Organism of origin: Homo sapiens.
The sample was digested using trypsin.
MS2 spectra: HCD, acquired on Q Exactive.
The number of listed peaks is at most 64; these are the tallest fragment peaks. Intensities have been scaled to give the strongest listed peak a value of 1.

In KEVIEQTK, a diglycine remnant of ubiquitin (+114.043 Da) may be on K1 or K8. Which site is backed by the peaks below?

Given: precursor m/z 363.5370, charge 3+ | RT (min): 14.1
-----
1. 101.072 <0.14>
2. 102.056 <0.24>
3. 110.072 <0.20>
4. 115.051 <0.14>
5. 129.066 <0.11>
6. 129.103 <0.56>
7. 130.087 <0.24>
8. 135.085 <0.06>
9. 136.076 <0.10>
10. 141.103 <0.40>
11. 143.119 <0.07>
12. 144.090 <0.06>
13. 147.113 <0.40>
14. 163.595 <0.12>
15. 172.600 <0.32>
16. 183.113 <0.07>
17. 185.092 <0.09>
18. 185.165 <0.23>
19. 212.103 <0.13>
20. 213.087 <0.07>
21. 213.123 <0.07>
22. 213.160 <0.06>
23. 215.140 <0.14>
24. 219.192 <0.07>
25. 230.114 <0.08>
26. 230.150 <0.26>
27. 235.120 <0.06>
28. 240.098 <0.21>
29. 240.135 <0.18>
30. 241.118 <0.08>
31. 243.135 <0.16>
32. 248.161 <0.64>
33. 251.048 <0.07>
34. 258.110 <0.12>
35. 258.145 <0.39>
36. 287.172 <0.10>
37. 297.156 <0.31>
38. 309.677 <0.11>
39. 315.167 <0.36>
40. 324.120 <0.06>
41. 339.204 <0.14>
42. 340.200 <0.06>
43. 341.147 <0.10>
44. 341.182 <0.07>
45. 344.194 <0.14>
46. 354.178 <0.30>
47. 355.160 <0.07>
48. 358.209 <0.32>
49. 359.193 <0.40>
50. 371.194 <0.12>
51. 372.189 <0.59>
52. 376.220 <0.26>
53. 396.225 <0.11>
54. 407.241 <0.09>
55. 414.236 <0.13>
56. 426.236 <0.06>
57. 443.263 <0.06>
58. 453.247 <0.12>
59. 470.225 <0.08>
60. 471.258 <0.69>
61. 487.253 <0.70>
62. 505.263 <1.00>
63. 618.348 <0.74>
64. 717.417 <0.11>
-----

K1 carries the modification: K(+114.04)EVIEQTK. The evidence from b3 at 471.258, y4 at 505.263 and y5 at 618.348 fits K1 and not K8.

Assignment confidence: firm, 99%
Annotated peaks: 505.26 = y4, 618.35 = y5, 487.25 = y4-H2O, 471.26 = b3, 248.16 = y2, 372.19 = b2, 129.10 = y1-H2O, 147.11 = y1, 359.19 = y3-NH3, 358.21 = y3-H2O, 354.18 = b2-H2O, 230.15 = y2-H2O, 376.22 = y3, 102.06 = E immonium, 130.09 = y1-NH3, 185.17 = VI-CO internal, 240.10 = EQ-H2O internal, 243.14 = IE internal, 101.07 = Q immonium, 344.19 = a2, 215.14 = IE-CO internal, 212.10 = QT-H2O internal, 258.11 = EQ internal, 371.19 = IEQ internal, 453.25 = b3-H2O, 717.42 = y6, 309.68 = y5 2+, 230.11 = QT internal, 355.16 = b2-NH3, 213.16 = VI internal, 443.26 = a3